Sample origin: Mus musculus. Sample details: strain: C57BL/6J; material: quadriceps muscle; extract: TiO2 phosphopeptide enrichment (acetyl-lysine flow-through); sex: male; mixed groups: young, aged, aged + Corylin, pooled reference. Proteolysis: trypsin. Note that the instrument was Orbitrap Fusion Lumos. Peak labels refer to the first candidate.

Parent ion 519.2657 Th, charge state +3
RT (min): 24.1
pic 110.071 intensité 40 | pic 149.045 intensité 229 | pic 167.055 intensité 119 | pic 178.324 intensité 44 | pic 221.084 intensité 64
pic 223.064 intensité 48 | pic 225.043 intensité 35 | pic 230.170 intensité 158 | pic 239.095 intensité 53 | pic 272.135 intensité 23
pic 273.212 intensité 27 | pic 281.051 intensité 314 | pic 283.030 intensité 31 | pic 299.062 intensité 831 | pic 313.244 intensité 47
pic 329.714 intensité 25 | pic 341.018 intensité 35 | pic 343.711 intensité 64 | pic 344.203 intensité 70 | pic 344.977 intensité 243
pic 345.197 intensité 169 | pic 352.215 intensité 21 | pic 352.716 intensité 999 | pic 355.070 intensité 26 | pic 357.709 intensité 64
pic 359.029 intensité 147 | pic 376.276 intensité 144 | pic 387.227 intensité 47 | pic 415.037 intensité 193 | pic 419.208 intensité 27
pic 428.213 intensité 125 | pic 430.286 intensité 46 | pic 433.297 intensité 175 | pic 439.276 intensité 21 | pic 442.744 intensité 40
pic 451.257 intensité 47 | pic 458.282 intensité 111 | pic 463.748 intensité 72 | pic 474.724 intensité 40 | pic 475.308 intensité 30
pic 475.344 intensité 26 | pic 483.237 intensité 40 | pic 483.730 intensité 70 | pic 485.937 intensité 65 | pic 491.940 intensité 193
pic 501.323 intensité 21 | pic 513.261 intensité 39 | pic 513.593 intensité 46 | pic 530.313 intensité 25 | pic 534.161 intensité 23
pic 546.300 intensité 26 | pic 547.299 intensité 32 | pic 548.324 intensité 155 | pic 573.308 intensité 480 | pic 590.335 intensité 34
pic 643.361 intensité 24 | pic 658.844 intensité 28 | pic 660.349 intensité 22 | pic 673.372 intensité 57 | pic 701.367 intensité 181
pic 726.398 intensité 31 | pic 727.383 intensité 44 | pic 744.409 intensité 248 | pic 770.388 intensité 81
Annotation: 376.28 (y1 +K(tmt)), 433.30 (y2 +G), 548.32 (y3 +D), 352.72 (y4^2 +R), 428.21 (y5^2 +C(triox)), 345.20 (b1 +(tmt)-D), 458.28 (b2 +L), 573.31 (b3 +D), 701.37 (b4 +Q), 530.31 (y3-18), 343.71 (y4-18^2), 344.20 (y4-17^2), 419.21 (y5-18^2), 483.24 (y6-18^2), 483.73 (y6-17^2), 430.29 (a2), 673.37 (a4), 513.26 (precursor-18^3), 513.59 (precursor-17^3), 272.14 (int(RD)), 230.17 (whole tag)
ID: (tmt)-DLDQC(triox)RDGK(tmt)
Confidence in the match: 90%
Modifications: a TMT 6/10/11-plex tag on the N-terminus, trioxidation on C5 and a TMT 6/10/11-plex tag on K9; Calculated monoisotopic mass: 1554.7714 Da; Bonds covered: 8 of 8; From protein: Protein S100-A10 (S100a10, P08207); Position in protein: 58-66; Measured neutral mass: 1554.775 Da; Residues the ladder does not order: none